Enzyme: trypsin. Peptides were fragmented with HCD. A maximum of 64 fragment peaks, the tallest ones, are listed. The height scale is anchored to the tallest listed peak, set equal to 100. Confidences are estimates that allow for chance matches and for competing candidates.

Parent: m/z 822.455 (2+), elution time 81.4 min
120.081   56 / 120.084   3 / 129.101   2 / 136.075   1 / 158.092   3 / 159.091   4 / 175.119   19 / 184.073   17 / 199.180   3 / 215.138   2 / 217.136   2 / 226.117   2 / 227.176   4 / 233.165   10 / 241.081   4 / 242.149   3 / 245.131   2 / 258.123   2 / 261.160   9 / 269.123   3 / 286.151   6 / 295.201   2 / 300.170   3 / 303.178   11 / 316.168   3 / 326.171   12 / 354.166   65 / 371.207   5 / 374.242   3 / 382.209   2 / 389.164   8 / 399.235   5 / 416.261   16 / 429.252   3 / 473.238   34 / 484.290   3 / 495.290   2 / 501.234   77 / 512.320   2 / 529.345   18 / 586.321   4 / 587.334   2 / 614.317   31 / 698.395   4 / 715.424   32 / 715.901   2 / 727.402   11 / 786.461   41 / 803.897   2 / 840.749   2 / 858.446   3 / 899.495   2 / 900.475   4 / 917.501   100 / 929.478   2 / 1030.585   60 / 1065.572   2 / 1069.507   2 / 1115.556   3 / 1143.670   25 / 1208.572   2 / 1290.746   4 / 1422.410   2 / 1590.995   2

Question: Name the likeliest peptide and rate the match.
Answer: [Gln->pyro-Glu]-QELFLIMAWLLQR [99%]

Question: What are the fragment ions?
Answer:
mz,ion
175.119,y1
303.178,y2
416.261,y3
529.345,y4
715.424,y5
786.461,y6
917.501,y7
1030.585,y8
1143.670,y9
1290.746,y10
241.081,b2
354.166,b3
501.234,b4
614.317,b5
727.402,b6
858.446,b7
929.478,b8
1115.556,b9
158.092,y1-NH3
286.151,y2-NH3
399.235,y3-NH3
512.320,y4-NH3
698.395,y5-NH3
900.475,y7-NH3
326.171,a3
473.238,a4
586.321,a5
199.180,internal-LI-CO
217.136,internal-IM-CO
227.176,internal-LI
233.165,internal-LF-CO
242.149,internal-LQ
245.131,internal-IM
258.123,internal-AW
261.160,internal-LF
300.170,internal-WL
316.168,internal-IMA
371.207,internal-AWL
374.242,internal-LFL
389.164,internal-MAW
429.252,internal-LIMA
484.290,internal-AWLL
120.081,immonium F
159.091,immonium W

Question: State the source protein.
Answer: Steroid 17-alpha-hydroxylase/17,20 lyase (CYP17A1, P05093), residues 450 to 462.

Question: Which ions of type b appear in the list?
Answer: b2, b3, b4, b5, b6, b7, b8 and b9.